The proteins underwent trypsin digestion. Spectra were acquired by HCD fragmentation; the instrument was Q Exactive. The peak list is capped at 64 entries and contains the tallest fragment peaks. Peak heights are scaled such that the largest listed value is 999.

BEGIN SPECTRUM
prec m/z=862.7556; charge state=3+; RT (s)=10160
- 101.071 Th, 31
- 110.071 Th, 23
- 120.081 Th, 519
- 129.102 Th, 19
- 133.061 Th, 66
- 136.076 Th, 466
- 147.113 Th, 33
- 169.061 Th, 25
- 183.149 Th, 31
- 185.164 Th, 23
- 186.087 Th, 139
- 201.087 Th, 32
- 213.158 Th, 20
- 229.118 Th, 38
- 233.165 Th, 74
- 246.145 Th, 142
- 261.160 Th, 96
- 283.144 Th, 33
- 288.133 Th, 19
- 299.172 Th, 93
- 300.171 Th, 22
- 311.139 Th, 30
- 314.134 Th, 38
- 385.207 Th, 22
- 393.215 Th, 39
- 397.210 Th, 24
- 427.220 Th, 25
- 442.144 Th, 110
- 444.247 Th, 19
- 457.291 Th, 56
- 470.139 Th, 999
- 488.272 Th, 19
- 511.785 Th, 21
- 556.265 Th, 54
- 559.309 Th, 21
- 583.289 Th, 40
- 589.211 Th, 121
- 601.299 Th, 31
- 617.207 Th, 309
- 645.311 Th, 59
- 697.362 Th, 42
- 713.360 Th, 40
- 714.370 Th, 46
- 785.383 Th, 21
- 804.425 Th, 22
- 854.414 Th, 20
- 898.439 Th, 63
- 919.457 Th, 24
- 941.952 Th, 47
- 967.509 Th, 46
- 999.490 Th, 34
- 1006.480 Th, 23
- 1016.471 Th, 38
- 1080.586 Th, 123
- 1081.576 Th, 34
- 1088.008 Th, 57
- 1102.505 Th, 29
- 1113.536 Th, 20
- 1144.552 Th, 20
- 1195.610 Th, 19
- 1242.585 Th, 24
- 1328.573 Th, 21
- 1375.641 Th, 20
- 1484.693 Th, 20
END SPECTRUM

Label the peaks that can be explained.
101.071 is immonium Q, 120.081 is immonium F, 129.102 is y(1)-H2O, 136.076 is immonium Y, 147.113 is y(1), 169.061 is b(2)-NH3, 186.087 is b(2), 299.172 is b(3), 314.134 is int ESP, 427.220 is int ESPI, 457.291 is y(4), 898.439 is y(15)(2+), 919.457 is y(8), 941.952 is y(16)(2+), 1006.480 is y(17)(2+), 1088.008 is y(18)(2+), 1144.552 is y(19)(2+), 1195.610 is y(10), 1484.693 is y(12)

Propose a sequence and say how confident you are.
GQLIYESPITC[Carbamidomethyl]EYLDEAFPGRK - 99%